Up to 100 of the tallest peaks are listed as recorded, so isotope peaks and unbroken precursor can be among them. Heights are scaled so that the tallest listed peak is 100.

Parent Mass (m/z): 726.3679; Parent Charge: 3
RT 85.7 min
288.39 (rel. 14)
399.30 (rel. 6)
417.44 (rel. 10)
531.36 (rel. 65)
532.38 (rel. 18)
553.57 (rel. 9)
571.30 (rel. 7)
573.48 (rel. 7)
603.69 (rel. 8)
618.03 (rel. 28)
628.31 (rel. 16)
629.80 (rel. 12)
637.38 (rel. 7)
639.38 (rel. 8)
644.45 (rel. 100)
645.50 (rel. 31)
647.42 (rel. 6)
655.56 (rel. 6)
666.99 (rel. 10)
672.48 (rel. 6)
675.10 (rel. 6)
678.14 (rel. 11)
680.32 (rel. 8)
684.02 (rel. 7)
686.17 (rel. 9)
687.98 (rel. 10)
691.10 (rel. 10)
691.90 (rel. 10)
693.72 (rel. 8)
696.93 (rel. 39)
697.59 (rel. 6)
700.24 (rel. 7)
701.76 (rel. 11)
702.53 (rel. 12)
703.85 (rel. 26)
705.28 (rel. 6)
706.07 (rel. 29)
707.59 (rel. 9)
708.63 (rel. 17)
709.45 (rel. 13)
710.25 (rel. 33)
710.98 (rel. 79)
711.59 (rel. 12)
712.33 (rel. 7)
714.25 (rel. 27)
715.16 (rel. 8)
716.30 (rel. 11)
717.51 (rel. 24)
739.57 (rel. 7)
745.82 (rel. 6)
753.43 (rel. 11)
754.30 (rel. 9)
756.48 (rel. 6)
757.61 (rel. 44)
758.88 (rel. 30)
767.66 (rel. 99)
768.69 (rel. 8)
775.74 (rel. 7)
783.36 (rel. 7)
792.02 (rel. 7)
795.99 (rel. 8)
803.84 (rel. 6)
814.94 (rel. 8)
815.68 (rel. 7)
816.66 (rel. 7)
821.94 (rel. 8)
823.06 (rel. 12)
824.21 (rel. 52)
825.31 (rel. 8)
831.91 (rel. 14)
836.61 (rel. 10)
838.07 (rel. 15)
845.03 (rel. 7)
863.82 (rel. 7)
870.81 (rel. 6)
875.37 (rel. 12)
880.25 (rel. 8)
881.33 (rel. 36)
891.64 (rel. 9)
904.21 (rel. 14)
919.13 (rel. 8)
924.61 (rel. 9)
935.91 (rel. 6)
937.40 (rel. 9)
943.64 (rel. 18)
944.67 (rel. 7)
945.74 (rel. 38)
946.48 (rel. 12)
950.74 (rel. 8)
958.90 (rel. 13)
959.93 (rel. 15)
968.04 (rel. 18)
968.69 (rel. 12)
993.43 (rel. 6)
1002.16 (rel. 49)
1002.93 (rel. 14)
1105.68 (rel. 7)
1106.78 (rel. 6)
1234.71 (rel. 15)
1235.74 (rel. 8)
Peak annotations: [(644.45, "y5+"), (767.66, "b12++"), (710.98, "b11++"), (531.36, "y4+"), (824.21, "b13++"), (1002.16, "b16++"), (757.61, "y6+"), (945.74, "b15++"), (881.33, "b14++"), (645.50, "y5+ isotope"), (618.03, "b10++"), (532.38, "y4+ isotope"), (943.64, "y7+"), (968.04, "y15++"), (1234.71, "b10+"), (904.21, "y14++"), (288.39, "y2+"), (629.80, "y9++"), (711.59, "y10++"), (417.44, "y3+"), (553.57, "b9++"), (814.94, "b13-H2O++"), (1235.74, "b10+ isotope"), (944.67, "y7+ isotope"), (1105.68, "b9+"), (571.30, "b5+"), (756.48, "b7+"), (399.30, "y3-H2O+"), (1106.78, "b9+ isotope")]
Proposed sequence: LEQAEKGYE[Carbamidomethyl]EWLLNEIR 40% or LEQAEK[Carbamidomethyl]GYEEWLLNEIR 20% or LEQAEKGYEE[Carbamidomethyl]WLLNEIR 15% or LEQAE[Carbamidomethyl]KGYEEWLLNEIR 10% or something else 15%
Localization is not certain.

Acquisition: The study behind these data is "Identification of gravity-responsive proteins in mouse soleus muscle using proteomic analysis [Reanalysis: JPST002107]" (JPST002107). Sample origin: Mus musculus. The sample: strain: C57BL/6J; material: soleus muscle; treatment: hindlimb unloading. The digest was prepared with trypsin. Recorded on LTQ Orbitrap Elite. Fragments were measured at unit resolution, so match them within 0.5 m/z.